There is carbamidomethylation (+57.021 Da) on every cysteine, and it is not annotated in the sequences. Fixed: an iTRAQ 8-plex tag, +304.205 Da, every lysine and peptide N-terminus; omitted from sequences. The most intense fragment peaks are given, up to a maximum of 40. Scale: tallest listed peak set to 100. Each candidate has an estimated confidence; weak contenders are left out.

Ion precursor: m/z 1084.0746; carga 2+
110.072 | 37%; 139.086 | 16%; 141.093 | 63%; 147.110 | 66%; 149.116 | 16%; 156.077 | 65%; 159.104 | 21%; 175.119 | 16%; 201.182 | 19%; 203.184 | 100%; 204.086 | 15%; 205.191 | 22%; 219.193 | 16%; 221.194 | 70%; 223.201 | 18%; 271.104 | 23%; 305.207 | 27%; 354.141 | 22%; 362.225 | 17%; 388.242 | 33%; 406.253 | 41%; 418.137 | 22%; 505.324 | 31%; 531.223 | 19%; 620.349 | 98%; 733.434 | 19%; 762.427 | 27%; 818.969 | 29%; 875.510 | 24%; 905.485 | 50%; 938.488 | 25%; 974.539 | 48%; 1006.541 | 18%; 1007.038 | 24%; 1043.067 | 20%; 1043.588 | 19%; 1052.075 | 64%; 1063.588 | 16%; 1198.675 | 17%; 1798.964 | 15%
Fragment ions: 620.35 [b3] | 156.08 [y1] | 1052.08 [precursor-64(2+)] | 905.49 [b6] | 406.25 [b1] | 110.07 [imm(H)] | 505.32 [b2] | 818.97 [b10(2+)] | 762.43 [b9(2+)] | 1007.04 [b13(2+) isotope] | 875.51 [b11(2+)] | 271.10 [y2] | 418.14 [y3] | 354.14 [y3-64] | 733.43 [b4] | 531.22 [y4] | 1006.54 [b13(2+)] | 1198.68 [y8-64]
Suggested sequence: TVDLGDKGEIIM[+15.9949]DH
Chance of being right: 0.99
Other candidates: n/a
Mods: oxidation on M12
Elemental formula: C79[13C]14H155N23[15N]2O31S
Mass error: -4.9 ppm
Explained intensity: 48%
Cleavages seen: 10 of 13
Protein: Endoribonuclease-like protein (C7M84_000958, A0A423TV46)
Organism: Penaeus vannamei
Termini: one end was not made by the enzyme

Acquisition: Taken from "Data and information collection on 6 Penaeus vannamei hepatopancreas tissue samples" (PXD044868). Source organism: Penaeus vannamei. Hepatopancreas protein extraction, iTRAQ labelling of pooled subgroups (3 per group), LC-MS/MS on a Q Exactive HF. Experimental condition: material: hepatopancreas; treatment: white spot syndrome virus infection; time: 12 h post infection. Peptides were produced with trypsin as the protease. The instrument was Q Exactive HF.